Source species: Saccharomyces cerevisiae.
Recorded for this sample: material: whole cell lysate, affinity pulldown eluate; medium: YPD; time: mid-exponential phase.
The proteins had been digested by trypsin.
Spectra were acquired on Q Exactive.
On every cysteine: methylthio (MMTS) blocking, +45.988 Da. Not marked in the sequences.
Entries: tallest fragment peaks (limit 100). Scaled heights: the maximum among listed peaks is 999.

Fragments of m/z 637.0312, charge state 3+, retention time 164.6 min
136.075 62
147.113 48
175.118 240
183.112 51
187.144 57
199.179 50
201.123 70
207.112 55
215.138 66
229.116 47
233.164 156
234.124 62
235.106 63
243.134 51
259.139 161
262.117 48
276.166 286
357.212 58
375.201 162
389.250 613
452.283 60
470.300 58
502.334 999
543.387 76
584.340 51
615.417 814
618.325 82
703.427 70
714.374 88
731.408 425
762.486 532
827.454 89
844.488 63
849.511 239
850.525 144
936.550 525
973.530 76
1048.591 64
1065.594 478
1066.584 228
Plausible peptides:
- LDKINFLESSFLLLTR 0.99
PTMs: none; Elemental formula: C89H145N21O25; Monoisotopic mass: 1908.0720 Da; Precursor error: -0.1 ppm; Source protein: E3 ubiquitin-protein ligase TOM1 (TOM1, Q03280); Position in protein: 1492-1507; Taxon: Saccharomyces cerevisiae; Observed mass: 1908.072 Da; Stretches of unproven order: L1-D2
Identified fragments: 175.118: y1, 276.166: y2, 389.250: y3, 502.334: y4, 615.417: y5, 762.486: y6, 849.511: y7, 936.550: y8, 1065.594: y9, 229.116: b2, 357.212: b3, 470.300: b4, 584.340: b5, 731.408: b6, 844.488: b7, 973.530: b8, 259.139: y2-NH3, 452.283: b4-H2O, 714.374: b6-NH3, 201.123: a2, 187.144: int. LT-CO, 207.112: int. SF-CO, 215.138: int. LT, 234.124: int. NF-CO, 235.106: int. SF, 243.134: int. LE, 262.117: int. NF, 375.201: int. INF